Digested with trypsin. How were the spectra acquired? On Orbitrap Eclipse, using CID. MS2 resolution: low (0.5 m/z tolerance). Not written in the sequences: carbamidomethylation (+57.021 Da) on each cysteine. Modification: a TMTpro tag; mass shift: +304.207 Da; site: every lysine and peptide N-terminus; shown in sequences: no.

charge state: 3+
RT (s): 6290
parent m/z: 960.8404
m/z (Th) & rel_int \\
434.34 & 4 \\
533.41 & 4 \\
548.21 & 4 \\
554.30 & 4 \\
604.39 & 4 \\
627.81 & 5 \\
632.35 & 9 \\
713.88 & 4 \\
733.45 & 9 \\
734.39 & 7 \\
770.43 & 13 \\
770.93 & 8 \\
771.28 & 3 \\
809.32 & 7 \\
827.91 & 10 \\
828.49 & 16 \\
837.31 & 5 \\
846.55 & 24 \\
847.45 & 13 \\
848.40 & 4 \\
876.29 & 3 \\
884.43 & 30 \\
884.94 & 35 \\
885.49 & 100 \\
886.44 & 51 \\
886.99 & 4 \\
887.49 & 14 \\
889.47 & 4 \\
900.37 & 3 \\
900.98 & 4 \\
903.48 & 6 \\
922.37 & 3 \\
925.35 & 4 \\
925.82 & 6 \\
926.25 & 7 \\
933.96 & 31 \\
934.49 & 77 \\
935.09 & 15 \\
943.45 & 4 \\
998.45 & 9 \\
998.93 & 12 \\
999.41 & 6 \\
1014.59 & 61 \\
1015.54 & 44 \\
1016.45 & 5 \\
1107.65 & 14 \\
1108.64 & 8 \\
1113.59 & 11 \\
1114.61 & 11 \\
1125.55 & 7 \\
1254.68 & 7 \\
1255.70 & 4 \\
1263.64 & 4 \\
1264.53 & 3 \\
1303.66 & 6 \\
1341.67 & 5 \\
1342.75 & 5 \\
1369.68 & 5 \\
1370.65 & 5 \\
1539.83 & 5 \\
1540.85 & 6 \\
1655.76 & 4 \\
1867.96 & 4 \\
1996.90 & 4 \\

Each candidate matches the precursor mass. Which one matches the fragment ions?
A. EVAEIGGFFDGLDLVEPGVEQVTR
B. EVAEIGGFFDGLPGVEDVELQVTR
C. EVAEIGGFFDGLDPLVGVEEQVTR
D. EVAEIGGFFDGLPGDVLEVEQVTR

Candidate A. Matched b and y ions per candidate: 16 for A, 12 for B, 14 for C and 13 for D.

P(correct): 0.99
Peak assignments: 632.35 is y5, 885.49 is y8, 1014.59 is y9, 1113.59 is y10, 1341.67 is y12, 434.34 is b1, 533.41 is b2, 604.39 is b3, 733.45 is b4, 846.55 is b5, 903.48 is b6, 1107.65 is b8, 1254.68 is b9, 1369.68 is b10, 1539.83 is b12, 827.91 is b13^2, 884.94 is b14^2, 934.49 is b15^2, 998.93 is b16^2, 770.43 is b12^2 or y7-18, 847.45 is b5 iso1, 886.44 is y8 iso1, 1015.54 is y9 iso1, 1108.64 is b8 iso1, 1255.70 is b9 iso1, 1342.75 is y12 iso1, 1370.65 is b10 iso1